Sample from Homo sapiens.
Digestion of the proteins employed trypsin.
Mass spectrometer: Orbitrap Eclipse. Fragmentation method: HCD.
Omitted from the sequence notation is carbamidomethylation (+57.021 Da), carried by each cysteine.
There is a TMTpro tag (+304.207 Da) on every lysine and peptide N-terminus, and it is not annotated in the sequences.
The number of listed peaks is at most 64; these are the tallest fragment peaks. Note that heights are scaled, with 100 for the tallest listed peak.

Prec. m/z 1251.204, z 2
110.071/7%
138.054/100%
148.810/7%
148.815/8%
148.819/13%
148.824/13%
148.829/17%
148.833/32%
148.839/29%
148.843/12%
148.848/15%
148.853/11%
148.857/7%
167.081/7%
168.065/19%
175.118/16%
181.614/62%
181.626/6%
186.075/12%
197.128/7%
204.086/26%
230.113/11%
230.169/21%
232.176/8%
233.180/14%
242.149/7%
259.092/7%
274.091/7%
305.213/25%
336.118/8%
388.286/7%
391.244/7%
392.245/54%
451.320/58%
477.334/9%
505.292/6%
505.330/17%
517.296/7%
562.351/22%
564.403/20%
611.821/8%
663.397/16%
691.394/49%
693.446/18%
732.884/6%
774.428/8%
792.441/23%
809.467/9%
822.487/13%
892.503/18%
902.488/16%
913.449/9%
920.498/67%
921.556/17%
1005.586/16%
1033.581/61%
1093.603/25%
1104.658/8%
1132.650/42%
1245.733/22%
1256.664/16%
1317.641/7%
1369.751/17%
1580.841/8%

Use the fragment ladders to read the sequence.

A neutral mass of 2500.393 Da follows from the precursor at m/z 1251.204 with charge 2+.

From a start of water plus a proton (19.018), the y ions read from the C-terminal end:
y1 451.320: +432.302 = K(+304.21)
y2 564.403: +113.083 = L/I
y3 693.446: +129.043 = E
y4 822.487: +129.041 = E
y5 921.556: +99.069 = V
y7 1093.603: +172.047 = a gap that could be D + G
y8 1256.664: +163.061 = Y
y9 1369.751: +113.087 = L/I
The gap from the last y ion to the whole peptide (MH+) is 1131.65, which corresponds to a stretch of undetermined residues

Beginning at a proton (1.007), read the b ions from the N-terminus:
b1 392.245: +391.238 = S with the terminal +304.21
b2 505.330: +113.085 = L/I
b3 562.351: +57.021 = G
b4 691.394: +129.043 = E
b5 792.441: +101.047 = T
b6 920.498: +128.057 = Q
b7 1033.581: +113.083 = L/I
b8 1132.650: +99.069 = V
b9 1245.733: +113.083 = L/I
b? 1580.841: +335.108 = a stretch of undetermined residues

Partial sequence: SLGETQLVLY[gap 172.047]VEELK. Any L could be I.

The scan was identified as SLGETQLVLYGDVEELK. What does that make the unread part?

172.047: GD, 172.048 by calculation
Calculated mass 2500.392 Da; observed 2500.393 Da.

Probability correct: 0.99
Fragment matches: {"920.498": "b_6", "1033.581": "b_7", "451.320": "y_1", "392.245": "b_1", "691.394": "b_4", "1132.650": "b_8", "305.213": "intact tag", "1093.603": "y_7", "792.441": "b_5", "1245.733": "b_9", "562.351": "b_3", "564.403": "y_2", "892.503": "a_6", "693.446": "y_3", "1369.751": "y_9", "921.556": "y_5", "505.330": "b_2", "1256.664": "y_8", "902.488": "b_6-H2O", "663.397": "a_4", "1005.586": "a_7", "822.487": "y_4", "230.113": "internal TQ", "477.334": "a_2", "774.428": "b_5-H2O", "336.118": "internal YGD", "1580.841": "b_12", "1104.658": "a_8", "242.149": "internal QL", "259.092": "internal EE"}